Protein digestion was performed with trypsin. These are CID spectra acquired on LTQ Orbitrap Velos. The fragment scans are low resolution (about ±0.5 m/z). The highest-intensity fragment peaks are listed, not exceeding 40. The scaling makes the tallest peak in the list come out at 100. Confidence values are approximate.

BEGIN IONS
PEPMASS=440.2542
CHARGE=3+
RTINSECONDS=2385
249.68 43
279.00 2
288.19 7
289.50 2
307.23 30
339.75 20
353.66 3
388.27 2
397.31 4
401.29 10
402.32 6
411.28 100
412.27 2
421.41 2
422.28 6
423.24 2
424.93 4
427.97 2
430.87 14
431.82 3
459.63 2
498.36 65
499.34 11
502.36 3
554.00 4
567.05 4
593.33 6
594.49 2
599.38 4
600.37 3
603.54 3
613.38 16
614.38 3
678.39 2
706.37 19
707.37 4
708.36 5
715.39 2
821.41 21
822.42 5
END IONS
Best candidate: IVHEGGIDPILR (prob. 99%)
Modified residues: none | Theoretical neutral mass: 1317.7405 Da | Error: +0.2 ppm | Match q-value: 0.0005 | Order not shown by the fragments: H3-G6, L11-R12
Peaks accounted for: 288.19 (y2+), 401.29 (y3+), 498.36 (y4+), 249.68 (y4++), 613.38 (y5+), 307.23 (y5++), 554.00 (y10++), 603.54 (y11++), 593.33 (b6+), 706.37 (b7+), 353.66 (b7++), 821.41 (b8+), 411.28 (b8++), 499.34 (y4+ isotope), 594.49 (b6+ isotope), 614.38 (y5+ isotope), 707.37 (b7+ isotope), 822.42 (b8+ isotope)